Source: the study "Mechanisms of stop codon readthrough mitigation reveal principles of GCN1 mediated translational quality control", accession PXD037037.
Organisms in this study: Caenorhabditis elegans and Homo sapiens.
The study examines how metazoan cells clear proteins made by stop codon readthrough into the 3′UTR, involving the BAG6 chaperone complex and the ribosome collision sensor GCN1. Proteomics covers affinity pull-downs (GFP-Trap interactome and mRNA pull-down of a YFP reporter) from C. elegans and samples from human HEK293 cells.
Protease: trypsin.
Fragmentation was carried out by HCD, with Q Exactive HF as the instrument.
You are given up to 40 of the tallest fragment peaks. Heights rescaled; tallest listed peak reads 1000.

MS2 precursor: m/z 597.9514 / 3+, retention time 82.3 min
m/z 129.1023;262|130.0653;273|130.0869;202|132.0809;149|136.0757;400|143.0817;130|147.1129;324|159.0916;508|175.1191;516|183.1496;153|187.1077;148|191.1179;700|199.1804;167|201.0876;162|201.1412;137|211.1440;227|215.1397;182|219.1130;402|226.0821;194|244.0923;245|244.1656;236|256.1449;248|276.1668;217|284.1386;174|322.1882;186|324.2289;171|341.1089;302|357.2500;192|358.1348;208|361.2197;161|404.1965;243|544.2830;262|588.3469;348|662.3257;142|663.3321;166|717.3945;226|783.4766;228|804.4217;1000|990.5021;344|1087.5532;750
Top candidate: FAENDQPWSENIK(cm)R
Probability: 75%
Other possibilities: none in contention
Neutral mass: 1790.832 Da
Ion assignments:
immonium W 159.09
y1 175.12
a2 191.12
int. AE 201.09
b2 219.11
int. EN-H2O 226.08
int. EN 244.09
int. PW-CO 256.14
int. PW 284.14
int. NDQ 358.13
y2 361.22
y8++ 544.28
y4 588.35
y5 717.39
y6 804.42
y7 990.50
y8 1087.55